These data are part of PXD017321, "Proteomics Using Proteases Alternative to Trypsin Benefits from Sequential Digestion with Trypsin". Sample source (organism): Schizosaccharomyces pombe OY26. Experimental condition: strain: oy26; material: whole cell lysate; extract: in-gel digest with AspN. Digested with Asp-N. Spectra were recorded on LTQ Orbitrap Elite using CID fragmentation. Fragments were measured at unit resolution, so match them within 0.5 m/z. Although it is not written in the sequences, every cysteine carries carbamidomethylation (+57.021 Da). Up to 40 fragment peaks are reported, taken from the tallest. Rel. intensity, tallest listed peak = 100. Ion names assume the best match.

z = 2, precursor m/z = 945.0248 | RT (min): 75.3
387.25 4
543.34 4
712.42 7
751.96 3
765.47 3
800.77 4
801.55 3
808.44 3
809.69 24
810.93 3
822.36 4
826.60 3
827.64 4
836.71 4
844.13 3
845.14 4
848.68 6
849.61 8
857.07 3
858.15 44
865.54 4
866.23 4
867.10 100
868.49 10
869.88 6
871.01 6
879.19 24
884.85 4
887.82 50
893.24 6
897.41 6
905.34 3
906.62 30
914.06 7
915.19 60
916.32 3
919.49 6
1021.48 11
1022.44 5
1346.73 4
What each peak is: 387.25 = y3 +VLR, 543.34 = y4 +R, 868.49 = y7 +PVE, 887.82 = y14^2, 1021.48 = b8, 1346.73 = b11 +PVE, 858.15 = b14^2 +RVL, 1022.44 = b8 M+1
Best candidate: DLFRKTMEPVERVLR - strong, 90%
PTMs: none; Molecular formula: C83H141N25O23S; Calculated monoisotopic mass: 1888.0353 Da; Bonds covered: 5 of 14; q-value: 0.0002; Source protein: Probable heat shock protein ssa2 (ssa2, O59855); Position in protein: 306-320